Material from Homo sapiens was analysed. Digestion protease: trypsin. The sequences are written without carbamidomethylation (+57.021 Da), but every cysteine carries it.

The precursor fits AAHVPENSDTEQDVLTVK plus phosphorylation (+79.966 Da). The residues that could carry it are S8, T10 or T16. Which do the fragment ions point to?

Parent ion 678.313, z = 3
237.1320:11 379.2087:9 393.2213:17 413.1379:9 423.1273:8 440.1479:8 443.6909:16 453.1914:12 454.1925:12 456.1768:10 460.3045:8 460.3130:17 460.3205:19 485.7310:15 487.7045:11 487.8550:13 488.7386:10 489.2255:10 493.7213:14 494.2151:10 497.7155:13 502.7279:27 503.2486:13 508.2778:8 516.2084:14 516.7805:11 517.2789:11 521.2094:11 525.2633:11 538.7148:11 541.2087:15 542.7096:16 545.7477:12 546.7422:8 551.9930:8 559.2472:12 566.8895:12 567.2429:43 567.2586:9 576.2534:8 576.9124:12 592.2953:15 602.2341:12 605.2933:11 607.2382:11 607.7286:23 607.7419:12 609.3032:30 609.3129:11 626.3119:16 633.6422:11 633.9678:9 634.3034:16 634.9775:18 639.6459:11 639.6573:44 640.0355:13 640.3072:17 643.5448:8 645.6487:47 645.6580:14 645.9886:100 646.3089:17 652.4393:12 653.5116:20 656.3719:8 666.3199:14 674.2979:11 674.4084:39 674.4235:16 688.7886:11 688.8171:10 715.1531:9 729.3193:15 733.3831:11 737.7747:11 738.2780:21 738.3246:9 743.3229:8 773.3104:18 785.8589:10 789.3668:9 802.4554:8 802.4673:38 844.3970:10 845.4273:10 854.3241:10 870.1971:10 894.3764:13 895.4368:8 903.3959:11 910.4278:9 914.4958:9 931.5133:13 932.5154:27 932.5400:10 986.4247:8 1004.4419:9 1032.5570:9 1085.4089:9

It sits on S8: AAHVPENS[Phospho]DTEQDVLTVK. Ion(s) y9++ at 516.7805 and y9+ at 1032.5570: match for S8, no match for T10. The ions y4+ at 460.3130, y6+ at 674.4084 and y7+ at 802.4673 fit S8 and not T16.

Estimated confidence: 0.98
Labelled peaks: 567.2429 (b11-H3PO4++); 674.4084 (y6+); 802.4673 (y7+); 502.7279 (b10-H3PO4++); 393.2213 (y7-NH3++); 460.3130 (y4+); 542.7096 (b10-H2O++); 645.6580 (precursor-H3PO4+++); 931.5133 (y8+); 894.3764 (b16++); 517.2789 (y9++ iso1); 516.7805 (y9++); 737.7747 (b13++); 688.7886 (b13-H3PO4++); 903.3959 (b9-H3PO4+); 1004.4419 (b10-H3PO4+); 379.2087 (b4+); 738.3246 (b14-H3PO4++); 1032.5570 (y9+)